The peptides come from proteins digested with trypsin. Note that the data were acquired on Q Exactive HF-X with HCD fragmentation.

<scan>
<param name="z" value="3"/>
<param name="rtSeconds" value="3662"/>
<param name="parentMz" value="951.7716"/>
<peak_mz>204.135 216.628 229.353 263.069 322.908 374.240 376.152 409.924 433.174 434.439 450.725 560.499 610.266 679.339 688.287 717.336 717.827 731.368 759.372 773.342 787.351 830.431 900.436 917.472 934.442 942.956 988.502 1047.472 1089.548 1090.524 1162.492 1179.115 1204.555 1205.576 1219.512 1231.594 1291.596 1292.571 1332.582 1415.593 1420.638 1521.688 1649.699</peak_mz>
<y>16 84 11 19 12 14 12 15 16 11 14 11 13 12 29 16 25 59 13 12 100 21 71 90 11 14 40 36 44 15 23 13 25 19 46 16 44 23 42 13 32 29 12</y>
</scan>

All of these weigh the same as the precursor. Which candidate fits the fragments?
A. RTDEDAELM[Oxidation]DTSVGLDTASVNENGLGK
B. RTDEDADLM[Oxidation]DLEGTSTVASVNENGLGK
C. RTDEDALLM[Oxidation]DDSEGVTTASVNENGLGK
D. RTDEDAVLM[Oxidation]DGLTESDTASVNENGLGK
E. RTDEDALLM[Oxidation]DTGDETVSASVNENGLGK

Select D (RTDEDAVLM[Oxidation]DGLTESDTASVNENGLGK).

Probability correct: 99%
Annotated peaks:
y2 +GK	204.135
y4 +GL	374.240
y7 +NEN	731.368
y8 +V	830.431
y9 +S	917.472
y10 +A	988.502
y11 +T	1089.548
y13 +SD	1291.596
y14 +E	1420.638
y15 +T	1521.688
b6	688.287
b7 +V	787.351
b8 +L	900.436
b8^2+	450.725
b9 +M[Oxidation]	1047.472
b10 +D	1162.492
b11 +G	1219.512
b11^2+	610.266
b13^2+ +LT	717.336
b14-NH3^2+	773.342
int(M[Oxidation]D)	263.069
int(LM[Oxidation]D)	376.152
int(LM[Oxidation]DG)	433.174